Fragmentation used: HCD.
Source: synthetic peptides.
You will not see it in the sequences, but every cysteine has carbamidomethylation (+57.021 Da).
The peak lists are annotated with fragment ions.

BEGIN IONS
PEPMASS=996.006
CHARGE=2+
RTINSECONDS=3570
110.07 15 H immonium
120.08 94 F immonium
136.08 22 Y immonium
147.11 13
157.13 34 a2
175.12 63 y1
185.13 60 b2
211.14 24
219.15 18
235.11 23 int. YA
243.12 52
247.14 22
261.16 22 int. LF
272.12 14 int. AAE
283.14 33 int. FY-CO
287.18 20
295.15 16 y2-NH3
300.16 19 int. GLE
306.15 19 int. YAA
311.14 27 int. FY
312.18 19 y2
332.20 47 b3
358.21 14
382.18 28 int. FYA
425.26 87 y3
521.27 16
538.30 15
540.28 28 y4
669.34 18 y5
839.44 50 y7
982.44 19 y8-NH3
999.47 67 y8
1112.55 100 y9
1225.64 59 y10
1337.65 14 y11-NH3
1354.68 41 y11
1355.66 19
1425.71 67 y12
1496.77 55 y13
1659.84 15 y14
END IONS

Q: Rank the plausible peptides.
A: ALFYAAEILCGLEDLHR - very high, 99%

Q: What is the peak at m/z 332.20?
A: At m/z 332.20 the ion is b3, which denotes the first 3 residues (ALF), charge 1+.

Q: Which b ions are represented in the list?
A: b2 and b3.

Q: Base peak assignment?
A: The ion y9 accounts for m/z 1112.55: the last 9 residues (LCGLEDLHR), charge 1+.